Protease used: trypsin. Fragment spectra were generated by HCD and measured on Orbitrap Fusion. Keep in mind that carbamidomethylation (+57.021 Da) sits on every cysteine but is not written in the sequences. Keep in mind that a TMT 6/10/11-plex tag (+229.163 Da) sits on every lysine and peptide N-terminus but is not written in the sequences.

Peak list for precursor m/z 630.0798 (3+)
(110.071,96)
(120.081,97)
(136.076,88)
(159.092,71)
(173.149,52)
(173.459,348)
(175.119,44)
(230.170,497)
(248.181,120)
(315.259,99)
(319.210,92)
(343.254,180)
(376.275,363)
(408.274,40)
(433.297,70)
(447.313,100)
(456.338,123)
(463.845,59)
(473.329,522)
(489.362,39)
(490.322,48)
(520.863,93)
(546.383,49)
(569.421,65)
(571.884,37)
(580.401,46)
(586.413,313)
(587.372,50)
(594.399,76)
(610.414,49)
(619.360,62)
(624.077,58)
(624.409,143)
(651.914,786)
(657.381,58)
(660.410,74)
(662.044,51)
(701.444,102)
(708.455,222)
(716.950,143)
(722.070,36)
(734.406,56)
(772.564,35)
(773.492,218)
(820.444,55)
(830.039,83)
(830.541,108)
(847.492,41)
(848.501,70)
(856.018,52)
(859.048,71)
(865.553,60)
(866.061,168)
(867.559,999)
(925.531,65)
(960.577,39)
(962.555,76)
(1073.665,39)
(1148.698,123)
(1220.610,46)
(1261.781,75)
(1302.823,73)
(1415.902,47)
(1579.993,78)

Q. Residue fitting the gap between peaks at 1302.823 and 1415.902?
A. The gap comes to 113.079. The residue that fits is leucine or isoleucine (L/I), residue mass 113.084.

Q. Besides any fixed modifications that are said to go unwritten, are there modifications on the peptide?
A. No, nothing to report.

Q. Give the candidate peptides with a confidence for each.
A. IIIKNFDIPK
Chance of being right: 0.99

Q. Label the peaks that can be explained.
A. imm(F) 120.081 | tag ion 230.170 | a1 315.259 | b1 343.254 | y1 376.275 | b2 456.338 | b4++ 463.845 | y2 473.329 | b5++ 520.863 | b3 569.421 | y3 586.413 | b6++ 594.399 | parent-H2O+++ 624.077 | parent-NH3+++ 624.409 | b7++ 651.914 | y7++ 660.410 | y4 701.444 | b8++ 708.455 | y8++ 716.950 | int(KNFD) 734.406 | y9++ 773.492 | y5 848.501 | y6 962.555 | b7 1302.823 | b8 1415.902

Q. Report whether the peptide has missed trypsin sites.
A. 1 missed, following K4.

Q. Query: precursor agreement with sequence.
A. That is an error of +0.5 ppm, since the calculated m/z is 630.0795.

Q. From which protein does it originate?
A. Prolactin-inducible protein (PIP, P12273), residues 35 to 44.

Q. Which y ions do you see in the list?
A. y1, y2, y3, y4, y5, y6, y7, y8 and y9.